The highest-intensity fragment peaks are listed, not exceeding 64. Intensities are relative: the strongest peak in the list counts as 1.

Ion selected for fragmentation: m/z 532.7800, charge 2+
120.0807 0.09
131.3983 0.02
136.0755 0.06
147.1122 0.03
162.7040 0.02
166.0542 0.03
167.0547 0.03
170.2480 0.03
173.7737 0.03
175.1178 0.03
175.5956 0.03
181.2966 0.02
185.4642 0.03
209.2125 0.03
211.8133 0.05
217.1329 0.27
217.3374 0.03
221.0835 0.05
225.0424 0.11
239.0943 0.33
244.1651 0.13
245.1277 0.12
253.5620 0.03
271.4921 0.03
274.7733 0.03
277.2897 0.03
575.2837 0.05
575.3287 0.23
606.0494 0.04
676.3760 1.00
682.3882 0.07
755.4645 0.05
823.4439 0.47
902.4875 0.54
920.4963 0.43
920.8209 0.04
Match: GSPFTTIWR [0.99]
Molecular formula: C50H73N13O13 | Share of listed intensity explained: 69% | Cleavages seen: 5 of 8
Peak assignments: 175.1178 [y1 +R] | 575.3287 [y4 +TIW] | 676.3760 [y5 +T] | 823.4439 [y6 +F] | 920.4963 [y7 +P] | 902.4875 [y7-H2O] | 217.1329 [PF-CO internal] | 245.1277 [PF internal] | 120.0807 [Imm-F]

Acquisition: Taxon: Arabidopsis thaliana. Sample conditions: strain: Col-0; extract: anti-YFP co-immunoprecipitate. The peptides result from digestion with trypsin. Measurements were performed with Q Exactive as the instrument. The peak lists were processed by MaxQuant, which moves fragments of known charge to their 1+ m/z.